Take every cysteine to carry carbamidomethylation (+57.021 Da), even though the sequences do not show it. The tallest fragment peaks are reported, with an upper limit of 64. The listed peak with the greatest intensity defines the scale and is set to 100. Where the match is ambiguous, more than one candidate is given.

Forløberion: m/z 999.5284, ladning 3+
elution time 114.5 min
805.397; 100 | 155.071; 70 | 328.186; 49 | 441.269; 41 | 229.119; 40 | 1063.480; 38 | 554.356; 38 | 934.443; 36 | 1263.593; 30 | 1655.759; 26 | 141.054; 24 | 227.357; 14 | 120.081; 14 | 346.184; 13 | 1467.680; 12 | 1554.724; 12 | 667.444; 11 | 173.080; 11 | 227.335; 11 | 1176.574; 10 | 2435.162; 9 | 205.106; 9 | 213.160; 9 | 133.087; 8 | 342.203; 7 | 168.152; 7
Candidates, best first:
1) DLVLLLFETALLTSGFSLEEPNTFGNR (99%)
Elemental formula: C137H214N32O43
Monoisotopic mass: 2995.5543 Da
Cleavages seen: 14 of 26
Species: Solanum lycopersicum
Peak labels: 346.184 y3; 805.397 y7; 934.443 y8; 1063.480 y9; 1176.574 y10; 1263.593 y11; 1467.680 y13; 1554.724 y14; 1655.759 y15; 229.119 b2; 328.186 b3; 441.269 b4; 554.356 b5; 667.444 b6; 213.160 int(LV); 120.081 F immonium

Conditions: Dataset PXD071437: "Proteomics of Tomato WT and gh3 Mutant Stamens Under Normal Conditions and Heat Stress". The specimen is from Solanum lycopersicum. Sample details: strain: Micro-Tom; material: stamens from 10 mm floral buds. Protease used: trypsin. Instrument of acquisition: Q Exactive.